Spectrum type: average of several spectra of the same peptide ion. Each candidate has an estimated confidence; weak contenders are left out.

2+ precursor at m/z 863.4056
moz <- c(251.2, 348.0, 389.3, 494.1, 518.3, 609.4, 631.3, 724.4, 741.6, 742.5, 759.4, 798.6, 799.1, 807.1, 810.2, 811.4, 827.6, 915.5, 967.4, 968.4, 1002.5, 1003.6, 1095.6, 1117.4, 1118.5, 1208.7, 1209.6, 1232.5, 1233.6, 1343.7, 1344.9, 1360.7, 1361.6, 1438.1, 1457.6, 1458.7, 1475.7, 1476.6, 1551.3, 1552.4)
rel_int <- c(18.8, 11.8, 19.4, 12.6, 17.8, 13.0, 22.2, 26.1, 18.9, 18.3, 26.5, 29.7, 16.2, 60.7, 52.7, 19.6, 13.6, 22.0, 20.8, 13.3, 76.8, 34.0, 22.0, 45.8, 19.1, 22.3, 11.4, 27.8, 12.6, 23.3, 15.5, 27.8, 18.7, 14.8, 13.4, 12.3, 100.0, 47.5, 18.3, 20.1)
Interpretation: LHDQDDSGVQLEVDR 99%
Calculated mass: 1724.7966 Da
Explained intensity: 75%
Bond coverage: 11 of 14
Order not shown by the fragments: G8-V9, V13-R15
Ions assigned:
mz,ion
389.3,y3
518.3,y4
631.3,y5
759.4,y6
915.5,y8
1002.5,y9
1117.4,y10
1232.5,y11
1360.7,y12
1475.7,y13
807.1,y14^2
251.2,b2
609.4,b5
724.4,b6
811.4,b7
967.4,b9
1095.6,b10
1208.7,b11
1343.7,y12-17
1457.6,y13-18
968.4,b9+i
1003.6,y9+i
1118.5,y10+i
1209.6,b11+i
1233.6,y11+i
1361.6,y12+i
1476.6,y13+i

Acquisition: The specimen is from Schizosaccharomyces pombe. The fragmentation method was CID. MS2 resolution: low (0.5 m/z tolerance).